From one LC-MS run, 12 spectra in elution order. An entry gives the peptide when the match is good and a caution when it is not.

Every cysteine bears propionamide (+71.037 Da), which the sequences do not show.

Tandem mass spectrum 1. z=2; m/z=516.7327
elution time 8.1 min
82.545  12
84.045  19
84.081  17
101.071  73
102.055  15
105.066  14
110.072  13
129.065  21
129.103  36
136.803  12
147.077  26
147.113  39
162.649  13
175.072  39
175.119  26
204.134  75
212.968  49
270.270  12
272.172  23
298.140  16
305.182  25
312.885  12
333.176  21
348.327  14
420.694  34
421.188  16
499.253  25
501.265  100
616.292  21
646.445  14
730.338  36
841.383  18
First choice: SSQNDPAEGK
Est. probability: 99%
Other candidates: none found
Modifications: none
Precursor error: -1.1 ppm
Residues whose order the peaks leave open: P6-A7
Identified fragments:
84.045  E-H2O immonium
84.081  K-NH3 immonium
101.071  Q immonium
102.055  E immonium
129.103  y1-H2O
147.077  a2
147.113  y1
175.072  b2
204.134  y2
298.140  PAE internal
333.176  y3
420.694  y8-H2O(2+)
421.188  y8-NH3(2+)
501.265  y5
616.292  y6
730.338  y7

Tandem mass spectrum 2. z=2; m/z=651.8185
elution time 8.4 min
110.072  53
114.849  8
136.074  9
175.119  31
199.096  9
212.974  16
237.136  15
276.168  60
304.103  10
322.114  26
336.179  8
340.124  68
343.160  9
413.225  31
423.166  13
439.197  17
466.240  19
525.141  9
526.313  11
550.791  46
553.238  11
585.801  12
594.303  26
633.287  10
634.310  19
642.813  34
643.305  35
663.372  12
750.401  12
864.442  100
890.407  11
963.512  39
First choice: DSHVNSHLHTR
Est. probability: 99%
Other candidates: none found
Modifications: none
Precursor error: -0.0 ppm
Residues whose order the peaks leave open: none
Identified fragments:
110.072  H immonium
175.119  y1
237.136  HV internal
276.168  y2
322.114  b3-H2O
340.124  b3
413.225  y3
439.197  b4
526.313  y4
550.791  y9(2+)
553.238  b5
585.801  y10-NH3(2+)
594.303  y10(2+)
642.813  p-H2O(2+)
643.305  p-NH3(2+)
663.372  y5
750.401  y6
864.442  y7
890.407  b8
963.512  y8

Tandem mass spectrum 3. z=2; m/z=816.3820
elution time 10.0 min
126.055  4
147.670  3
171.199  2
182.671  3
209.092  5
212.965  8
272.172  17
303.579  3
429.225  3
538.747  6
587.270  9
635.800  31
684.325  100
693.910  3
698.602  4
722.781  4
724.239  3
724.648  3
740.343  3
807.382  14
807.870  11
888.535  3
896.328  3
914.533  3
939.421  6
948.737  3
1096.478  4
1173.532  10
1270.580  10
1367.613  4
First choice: YTPPPHHSGQEEPR
Est. probability: 90%
Other candidates: none found
Modifications: none
Precursor error: +0.4 ppm
Residues whose order the peaks leave open: Y1-T2, H7-E12, P13-R14
Identified fragments:
272.172  y2
429.225  PPPH internal
538.747  y9(2+)
587.270  y10(2+)
635.800  y11(2+)
684.325  y12(2+)
807.382  p-H2O(2+)
807.870  p-NH3(2+)
939.421  y8
1173.532  y10
1270.580  y11

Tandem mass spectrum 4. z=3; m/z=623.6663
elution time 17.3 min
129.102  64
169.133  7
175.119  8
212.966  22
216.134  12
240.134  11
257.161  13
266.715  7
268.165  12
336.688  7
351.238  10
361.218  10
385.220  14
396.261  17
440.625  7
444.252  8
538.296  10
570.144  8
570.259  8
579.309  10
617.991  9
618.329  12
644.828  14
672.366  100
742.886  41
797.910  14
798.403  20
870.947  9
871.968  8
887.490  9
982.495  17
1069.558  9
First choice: KQQPVAGSADSKPVDVSR
Est. probability: 90%
Other candidates: none found
Modifications: none
Precursor error: +1.0 ppm
Residues whose order the peaks leave open: P4-V5, A6-D10, S11-K12, P13-D15, V16-S17
Identified fragments:
175.119  y1
216.134  SK internal
240.134  b2-NH3
257.161  b2
268.165  PVA internal
336.688  y6(2+)
361.218  y3
385.220  b3
444.252  y8(2+)
617.991  p-NH3(3+)
618.329  p-NH3(3+) 13C
644.828  y13(2+)
672.366  y6
742.886  y15(2+)
797.910  y16-H2O(2+)
798.403  y16-NH3(2+)
870.947  y17(2+)
887.490  y8
982.495  b10

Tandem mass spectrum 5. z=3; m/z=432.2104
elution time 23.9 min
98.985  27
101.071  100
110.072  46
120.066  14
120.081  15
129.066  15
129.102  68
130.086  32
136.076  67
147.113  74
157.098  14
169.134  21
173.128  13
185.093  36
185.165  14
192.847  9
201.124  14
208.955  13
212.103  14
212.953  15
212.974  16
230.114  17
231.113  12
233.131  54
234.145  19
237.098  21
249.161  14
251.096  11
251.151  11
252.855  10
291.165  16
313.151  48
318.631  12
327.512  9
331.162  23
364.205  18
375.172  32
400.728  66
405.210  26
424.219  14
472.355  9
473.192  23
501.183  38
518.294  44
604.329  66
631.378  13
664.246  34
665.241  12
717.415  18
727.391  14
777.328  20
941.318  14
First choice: (pyro)-QHDHYILNGSK
Est. probability: 99%
Other candidates: none found
Modifications: cyclisation to pyroglutamate on the N-terminus
Precursor error: -0.6 ppm
Residues whose order the peaks leave open: Q1-H4
Identified fragments:
101.071  Q immonium
110.072  H immonium
129.102  y1-H2O
130.086  y1-NH3
136.076  Y immonium
147.113  y1
234.145  y2
251.096  b4(2+)
291.165  y3
405.210  y4
473.192  a4
501.183  b4
518.294  y5
631.378  y6
664.246  b5
777.328  b6

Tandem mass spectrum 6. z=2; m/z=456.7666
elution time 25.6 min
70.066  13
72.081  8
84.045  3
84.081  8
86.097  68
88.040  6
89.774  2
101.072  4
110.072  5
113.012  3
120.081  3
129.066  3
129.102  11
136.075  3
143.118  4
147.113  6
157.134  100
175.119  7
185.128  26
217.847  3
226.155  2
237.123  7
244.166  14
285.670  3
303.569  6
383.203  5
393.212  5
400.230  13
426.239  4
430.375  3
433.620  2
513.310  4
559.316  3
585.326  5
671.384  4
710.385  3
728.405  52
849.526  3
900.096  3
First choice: AIGGTLPQR
Est. probability: 98%
Other candidates: none found
Modifications: none
Precursor error: -0.2 ppm
Residues whose order the peaks leave open: A1-I2, G4-L6, P7-Q8
Identified fragments:
70.066  P immonium
84.045  Q-NH3 immonium
86.097  L/I immonium
101.072  Q immonium
157.134  a2
175.119  y1
185.128  b2
383.203  y3-NH3
400.230  y3
671.384  y6
728.405  y7

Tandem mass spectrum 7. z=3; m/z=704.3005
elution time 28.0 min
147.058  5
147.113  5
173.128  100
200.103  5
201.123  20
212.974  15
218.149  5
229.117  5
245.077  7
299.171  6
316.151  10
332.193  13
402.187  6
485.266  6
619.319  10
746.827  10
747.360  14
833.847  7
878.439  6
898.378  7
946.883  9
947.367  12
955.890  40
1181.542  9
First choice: SLDECCHSESSTACLNAK
Est. probability: 99%
Other candidates: none found
Modifications: only the fixed ones
Precursor error: +1.5 ppm
Residues whose order the peaks leave open: S1-L2, C6-H7, S8-S10, S11-A13, C14-L15
Identified fragments:
147.113  y1
173.128  a2
201.123  b2
218.149  y2
229.117  LD internal
245.077  DE internal
299.171  LNA internal
316.151  b3
332.193  y3
619.319  y5
746.827  y13(2+)
833.847  y14(2+)
878.439  y8
898.378  y15(2+)
946.883  y16-H2O(2+)
947.367  b16(2+)
955.890  y16(2+)
1181.542  y11

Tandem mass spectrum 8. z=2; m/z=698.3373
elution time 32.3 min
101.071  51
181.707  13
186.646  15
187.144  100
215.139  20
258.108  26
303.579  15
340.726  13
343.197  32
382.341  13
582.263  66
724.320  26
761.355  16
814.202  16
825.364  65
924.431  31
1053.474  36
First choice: TLQEVTEM(ox)DSVK
Est. probability: 90%
Other candidates: none found
Modifications: oxidation on M8
Precursor error: +0.1 ppm
Residues whose order the peaks leave open: T1-L2, E7-K12
Identified fragments:
101.071  Q immonium
187.144  a2
215.139  b2
258.108  QE internal
343.197  b3
582.263  y10-H2O(2+)
724.320  y6
825.364  y7
924.431  y8
1053.474  y9

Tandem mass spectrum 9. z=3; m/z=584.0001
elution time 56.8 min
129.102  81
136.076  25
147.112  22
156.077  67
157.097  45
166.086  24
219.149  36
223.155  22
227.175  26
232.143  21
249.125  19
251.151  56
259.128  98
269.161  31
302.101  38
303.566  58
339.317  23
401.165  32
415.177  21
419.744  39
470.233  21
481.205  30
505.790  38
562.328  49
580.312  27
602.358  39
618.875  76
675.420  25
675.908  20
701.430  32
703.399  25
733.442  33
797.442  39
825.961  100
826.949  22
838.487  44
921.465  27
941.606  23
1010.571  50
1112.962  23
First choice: VGEDILITAHVLKEGR
Est. probability: 99%
Other candidates: none found
Modifications: none
Precursor error: -0.0 ppm
Residues whose order the peaks leave open: E3-D4, T8-A9, L12-E14, G15-R16
Identified fragments:
129.102  a2
157.097  b2
227.175  IL internal
232.143  y2
401.165  b4
419.744  y7(2+)
505.790  y9(2+)
562.328  y10(2+)
602.358  y5
618.875  y11(2+)
675.420  y12(2+)
701.430  y6
797.442  y14(2+)
825.961  y15(2+)
838.487  y7
1010.571  y9

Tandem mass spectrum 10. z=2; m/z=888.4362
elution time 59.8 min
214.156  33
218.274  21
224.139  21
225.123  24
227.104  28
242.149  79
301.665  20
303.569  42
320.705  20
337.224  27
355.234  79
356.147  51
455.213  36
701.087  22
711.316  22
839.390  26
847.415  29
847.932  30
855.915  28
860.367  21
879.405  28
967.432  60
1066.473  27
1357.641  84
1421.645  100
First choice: QLLPEEVGAVGM(ox)ETMR
Est. probability: 45%
Other candidates: QLLPEEVGAVGMETM(ox)R - 45%
Positional isomers that this scan does not fully resolve.
Identified fragments for the leading candidate:
214.156  a2
224.139  b2-H2O
225.123  b2-NH3
227.104  PE internal
242.149  b2
337.224  b3-H2O
355.234  b3
356.147  PEE internal
455.213  PEEV internal
711.316  y13(2+)
967.432  y9
1357.641  y13-CH4SO
1421.645  y13

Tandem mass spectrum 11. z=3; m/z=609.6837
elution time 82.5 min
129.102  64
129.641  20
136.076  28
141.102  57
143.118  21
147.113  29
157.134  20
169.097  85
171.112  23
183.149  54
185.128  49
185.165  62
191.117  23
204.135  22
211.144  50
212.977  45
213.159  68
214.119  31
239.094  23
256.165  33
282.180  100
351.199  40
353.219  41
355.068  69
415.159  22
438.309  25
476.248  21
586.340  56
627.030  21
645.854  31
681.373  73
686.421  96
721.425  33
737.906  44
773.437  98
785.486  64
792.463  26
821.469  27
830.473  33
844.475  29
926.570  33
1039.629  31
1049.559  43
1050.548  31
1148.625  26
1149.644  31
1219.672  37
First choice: APLAIAAAVEQALKEFGK
Est. probability: 99%
Other candidates: none found
Modifications: none
Precursor error: -0.5 ppm
Residues whose order the peaks leave open: A1-P2, E10-Q11, L13-E15
Identified fragments:
129.102  y1-H2O
141.102  a2
143.118  AV-CO internal
147.113  y1
157.134  LA-CO internal
169.097  b2
171.112  AV internal
183.149  PL-CO internal
185.128  LA internal
204.135  y2
211.144  PL internal
214.119  AAA internal
256.165  AIA internal
282.180  b3
351.199  y3
353.219  b4
645.854  y12(2+)
681.373  y13(2+)
721.425  y6
737.906  y14(2+)
773.437  y15(2+)
792.463  y7
821.469  y16-NH3(2+)
1049.559  y9
1148.625  y10
1219.672  y11

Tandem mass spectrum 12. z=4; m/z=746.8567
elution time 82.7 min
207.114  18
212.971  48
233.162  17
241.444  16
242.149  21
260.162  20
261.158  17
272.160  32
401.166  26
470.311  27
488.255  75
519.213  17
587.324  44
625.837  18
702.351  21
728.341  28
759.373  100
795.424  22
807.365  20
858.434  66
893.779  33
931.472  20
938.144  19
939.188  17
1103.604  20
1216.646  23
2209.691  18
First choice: SALQEMGVEAHEAIM(ox)IGDDIVGDVGGAQR
Est. probability: 45%
Other candidates: SALQEM(ox)GVEAHEAIMIGDDIVGDVGGAQR - 40%
Positional isomers that this scan does not fully resolve.
Identified fragments for the leading candidate:
242.149  LQ internal
272.160  b3
401.166  IGDD internal
488.255  y5
587.324  y6
702.351  y7
759.373  y8
807.365  b15(2+)
858.434  y9

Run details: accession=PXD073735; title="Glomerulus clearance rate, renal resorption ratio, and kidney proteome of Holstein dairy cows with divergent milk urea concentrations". The sample analysed here came from Bos taurus. Sample details: strain: German Holstein; material: kidney cortex and medulla; medium: total mixed ration, 15% crude protein. Digestion of the proteins employed trypsin. MS instrument: Q Exactive HF.